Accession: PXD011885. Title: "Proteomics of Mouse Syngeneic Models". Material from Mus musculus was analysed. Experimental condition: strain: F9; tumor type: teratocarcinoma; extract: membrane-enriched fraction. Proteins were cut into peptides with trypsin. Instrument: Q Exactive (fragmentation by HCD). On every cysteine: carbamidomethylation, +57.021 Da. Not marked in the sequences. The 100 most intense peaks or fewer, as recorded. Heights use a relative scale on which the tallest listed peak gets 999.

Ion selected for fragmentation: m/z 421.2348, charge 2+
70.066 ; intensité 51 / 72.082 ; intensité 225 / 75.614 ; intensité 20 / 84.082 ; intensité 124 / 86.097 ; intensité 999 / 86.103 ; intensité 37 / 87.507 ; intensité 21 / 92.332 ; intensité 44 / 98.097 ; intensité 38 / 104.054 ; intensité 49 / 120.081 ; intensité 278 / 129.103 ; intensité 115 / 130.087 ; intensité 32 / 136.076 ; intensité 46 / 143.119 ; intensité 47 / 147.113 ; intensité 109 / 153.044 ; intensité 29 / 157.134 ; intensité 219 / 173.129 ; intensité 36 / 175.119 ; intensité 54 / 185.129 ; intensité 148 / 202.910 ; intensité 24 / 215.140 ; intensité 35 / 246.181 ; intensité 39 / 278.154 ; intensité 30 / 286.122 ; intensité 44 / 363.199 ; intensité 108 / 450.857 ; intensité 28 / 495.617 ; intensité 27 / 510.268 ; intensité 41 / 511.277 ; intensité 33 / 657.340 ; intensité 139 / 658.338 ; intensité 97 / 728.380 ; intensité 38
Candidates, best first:
- IAFFSTR (prob. 99%)
PTMs: none
Precursor mass error: +6.7 ppm
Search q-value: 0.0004
Source protein: Histone-lysine N-methyltransferase EHMT1 (Ehmt1, Q5DW34)
Location: 1222-1228
Neutral mass: 840.455 Da
Stretches of unproven order: S5-T6
Peak labels: 86.097 [imm L/I], 120.081 [imm F], 157.134 [a2], 175.119 [y1], 185.129 [b2], 363.199 [y3], 510.268 [y4], 657.340 [y5], 658.338 [y5 isotope], 728.380 [y6]